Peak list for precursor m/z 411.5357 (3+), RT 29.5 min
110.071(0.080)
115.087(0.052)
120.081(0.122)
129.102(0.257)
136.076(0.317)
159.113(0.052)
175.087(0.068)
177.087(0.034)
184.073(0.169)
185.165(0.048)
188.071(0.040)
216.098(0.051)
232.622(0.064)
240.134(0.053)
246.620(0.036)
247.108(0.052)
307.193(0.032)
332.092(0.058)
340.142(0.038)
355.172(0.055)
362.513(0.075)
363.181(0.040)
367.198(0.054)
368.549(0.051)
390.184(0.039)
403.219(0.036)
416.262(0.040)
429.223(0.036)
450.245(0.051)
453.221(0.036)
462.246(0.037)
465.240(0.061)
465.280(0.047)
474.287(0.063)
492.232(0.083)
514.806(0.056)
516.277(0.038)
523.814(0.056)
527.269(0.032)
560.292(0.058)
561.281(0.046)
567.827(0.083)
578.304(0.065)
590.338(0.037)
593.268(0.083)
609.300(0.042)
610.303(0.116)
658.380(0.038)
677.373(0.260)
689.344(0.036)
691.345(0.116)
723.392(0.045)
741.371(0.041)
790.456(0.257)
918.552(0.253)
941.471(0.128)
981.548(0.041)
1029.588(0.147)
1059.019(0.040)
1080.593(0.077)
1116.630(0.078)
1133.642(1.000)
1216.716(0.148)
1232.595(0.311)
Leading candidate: (-17.03)-QSRHYQQRF - highly likely
Matched intensity: 21%
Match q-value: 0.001
From protein: Phosphatidylinositol 4,5-bisphosphate 3-kinase catalytic subunit gamma isoform (PIK3CG, P48736)
Protein positions: 705-713
Taxon: Homo sapiens
Neutral mass: 1231.585 Da
Residues whose order the peaks leave open: S2-R3, Q7-F9
Fragment assignments:
110.071(0.080) <imm. H>
115.087(0.052) <n/a>
120.081(0.122) <imm. F>
129.102(0.257) <n/a>
136.076(0.317) <imm. Y>
159.113(0.052) <n/a>
175.087(0.068) <n/a>
177.087(0.034) <n/a>
184.073(0.169) <n/a>
185.165(0.048) <n/a>
188.071(0.040) <n/a>
216.098(0.051) <n/a>
232.622(0.064) <n/a>
240.134(0.053) <n/a>
246.620(0.036) <b4 2+>
247.108(0.052) <n/a>
307.193(0.032) <n/a>
332.092(0.058) <n/a>
340.142(0.038) <n/a>
355.172(0.055) <b3>
362.513(0.075) <n/a>
363.181(0.040) <n/a>
367.198(0.054) <n/a>
368.549(0.051) <n/a>
390.184(0.039) <n/a>
403.219(0.036) <n/a>
416.262(0.040) <n/a>
429.223(0.036) <n/a>
450.245(0.051) <y3>
453.221(0.036) <n/a>
462.246(0.037) <n/a>
465.240(0.061) <n/a>
465.280(0.047) <n/a>
474.287(0.063) <n/a>
492.232(0.083) <b4>
514.806(0.056) <n/a>
516.277(0.038) <n/a>
523.814(0.056) <n/a>
527.269(0.032) <n/a>
560.292(0.058) <y4-H2O>
561.281(0.046) <y8 2+>
567.827(0.083) <n/a>
578.304(0.065) <y4>
590.338(0.037) <n/a>
593.268(0.083) <n/a>
609.300(0.042) <n/a>
610.303(0.116) <n/a>
658.380(0.038) <n/a>
677.373(0.260) <n/a>
689.344(0.036) <n/a>
691.345(0.116) <n/a>
723.392(0.045) <n/a>
741.371(0.041) <y5>
790.456(0.257) <n/a>
918.552(0.253) <n/a>
941.471(0.128) <n/a>
981.548(0.041) <n/a>
1029.588(0.147) <n/a>
1059.019(0.040) <n/a>
1080.593(0.077) <n/a>
1116.630(0.078) <n/a>
1133.642(1.000) <n/a>
1216.716(0.148) <n/a>
1232.595(0.311) <parent>

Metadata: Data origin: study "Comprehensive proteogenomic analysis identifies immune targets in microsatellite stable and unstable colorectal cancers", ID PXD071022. Source organism: Homo sapiens. Which protease was used? None; the peptides were measured undigested. Mass spectrometer used: Orbitrap Ascend.